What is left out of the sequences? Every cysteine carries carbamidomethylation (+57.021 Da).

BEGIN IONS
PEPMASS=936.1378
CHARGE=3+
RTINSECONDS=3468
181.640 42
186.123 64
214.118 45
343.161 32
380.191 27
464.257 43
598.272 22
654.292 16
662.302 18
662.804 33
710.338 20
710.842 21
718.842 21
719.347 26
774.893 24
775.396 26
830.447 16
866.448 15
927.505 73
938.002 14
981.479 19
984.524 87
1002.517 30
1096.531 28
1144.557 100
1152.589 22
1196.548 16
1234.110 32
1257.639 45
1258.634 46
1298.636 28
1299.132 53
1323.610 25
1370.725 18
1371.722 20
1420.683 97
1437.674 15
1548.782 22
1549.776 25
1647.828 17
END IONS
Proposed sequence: EHLPAATM(+15.99)DNVQILICGPPAMVASVR (90%)
Monoisotopic mass: 2805.3976 Da | Mass error: -2.1 ppm | Species: Saccharomyces cerevisiae | Observed mass: 2805.392 Da | Order taken from the database: E1-L3, P4-V11, P19-R26
Marked peaks: [(186.123, "int(NV-CO)"), (214.118, "int(NV)"), (380.191, "b3+"), (464.257, "y9++"), (598.272, "b11++"), (662.302, "b12++"), (718.842, "b13++"), (719.347, "b13++ isotope"), (830.447, "y8+"), (927.505, "y9+"), (984.524, "y10+"), (1144.557, "y11+"), (1257.639, "y12+"), (1258.634, "y12+ isotope"), (1370.725, "y13+"), (1371.722, "y13+ isotope"), (1549.776, "b14+")]

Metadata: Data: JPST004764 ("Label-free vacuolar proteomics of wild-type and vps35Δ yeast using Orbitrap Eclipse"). Origin (species): Saccharomyces cerevisiae. The sample: strain: BY4741; material: isolated vacuoles; genotype: vps35 deletion; time: stationary phase. Peptides were produced with trypsin as the protease. Which instrument and fragmentation? Orbitrap Eclipse and HCD.